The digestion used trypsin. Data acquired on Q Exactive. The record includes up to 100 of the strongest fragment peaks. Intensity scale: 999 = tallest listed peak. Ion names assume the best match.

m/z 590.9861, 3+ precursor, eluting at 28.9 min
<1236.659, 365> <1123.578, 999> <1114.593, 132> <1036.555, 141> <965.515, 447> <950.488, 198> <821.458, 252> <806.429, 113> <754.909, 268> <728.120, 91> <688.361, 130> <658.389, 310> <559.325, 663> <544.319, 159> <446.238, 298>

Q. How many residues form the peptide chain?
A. Residue count: 17.

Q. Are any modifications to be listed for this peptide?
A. Negative.

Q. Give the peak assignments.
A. y(4) 446.238 | y(5) +L 559.325 | y(6) +V 658.389 | y(7) +Y 821.458 | y(9) +GS 965.515 | y(10) +A 1036.555 | y(11) +S 1123.578 | y(12) +I 1236.659 | y(15) 2+ +SGK 754.909 | b(8) 806.429 | b(10) +GS 950.488

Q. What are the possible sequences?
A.
1. VYSGKISAGSYVLNANK (99%)

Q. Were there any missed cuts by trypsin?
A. Uncut after K5; total 1.